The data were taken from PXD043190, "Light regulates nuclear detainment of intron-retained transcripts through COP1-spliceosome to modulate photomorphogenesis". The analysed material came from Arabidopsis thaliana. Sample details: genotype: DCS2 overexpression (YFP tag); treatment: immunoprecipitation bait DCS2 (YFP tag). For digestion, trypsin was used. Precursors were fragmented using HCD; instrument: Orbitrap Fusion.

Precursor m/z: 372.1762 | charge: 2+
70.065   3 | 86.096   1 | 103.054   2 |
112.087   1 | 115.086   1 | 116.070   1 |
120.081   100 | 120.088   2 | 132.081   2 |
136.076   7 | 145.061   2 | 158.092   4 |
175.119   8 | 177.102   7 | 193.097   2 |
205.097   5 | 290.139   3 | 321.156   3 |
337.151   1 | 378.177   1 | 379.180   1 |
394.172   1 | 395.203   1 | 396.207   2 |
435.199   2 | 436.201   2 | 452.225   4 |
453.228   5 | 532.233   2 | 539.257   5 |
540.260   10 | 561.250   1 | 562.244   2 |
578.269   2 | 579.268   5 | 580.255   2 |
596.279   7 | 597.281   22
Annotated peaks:
120.081 → immonium F
175.119 → y1
136.076 → immonium Y
596.279 → y6
177.102 → a2
205.097 → b2
539.257 → y5
452.225 → y4
158.092 → y1-NH3
321.156 → y2-NH3
578.269 → y6-H2O
435.199 → y4-NH3
145.061 → GS internal
378.177 → y3-NH3
395.203 → y3
112.087 → immonium R-NH3
Hits:
* FGSGGYR: confident
Calculated mass: 742.3398 Da
Precursor error: -2.7 ppm
Bonds covered: 5 of 6
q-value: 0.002
Neutral mass: 742.338 Da